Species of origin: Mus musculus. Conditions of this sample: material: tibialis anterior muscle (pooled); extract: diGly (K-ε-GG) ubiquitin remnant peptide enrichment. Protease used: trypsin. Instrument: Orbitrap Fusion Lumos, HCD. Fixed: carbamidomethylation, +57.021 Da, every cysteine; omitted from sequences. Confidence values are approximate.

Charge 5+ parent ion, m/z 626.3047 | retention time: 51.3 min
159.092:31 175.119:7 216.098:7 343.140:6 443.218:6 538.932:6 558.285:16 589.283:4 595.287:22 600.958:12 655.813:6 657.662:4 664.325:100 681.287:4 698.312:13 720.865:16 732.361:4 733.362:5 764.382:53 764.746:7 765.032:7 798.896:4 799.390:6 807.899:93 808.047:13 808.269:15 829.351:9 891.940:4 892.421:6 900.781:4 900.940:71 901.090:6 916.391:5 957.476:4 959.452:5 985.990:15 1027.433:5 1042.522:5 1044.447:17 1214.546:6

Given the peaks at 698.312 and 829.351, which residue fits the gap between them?
The gap is 131.039, which matches methionine (M), residue mass 131.040.

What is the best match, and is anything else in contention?
YKENYMSQLGIWSSIPDRPEHFHHR [0.99]

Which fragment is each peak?
159.092  W immonium
175.119  y(1)
216.098  int(SQ)
443.218  y(10)^3
538.932  y(13)^3
558.285  y(8)^2
595.287  int(PDRPE)
600.958  y(14)^3
655.813  b(11)-NH3^2
657.662  y(16)^3
664.325  b(11)^2
681.287  b(5)-NH3
698.312  b(5)
720.865  y(11)^2
733.362  y(5)
764.382  y(12)^2
798.896  y(13)-H2O^2
799.390  y(13)-NH3^2
807.899  y(13)^2
829.351  b(6)
891.940  b(15)-H2O^2
892.421  b(15)-NH3^2
900.940  b(15)^2
916.391  b(7)
957.476  y(15)^2
959.452  y(7)
985.990  y(16)^2
1027.433  b(8)-NH3
1042.522  y(17)^2
1044.447  b(8)
1214.546  b(10)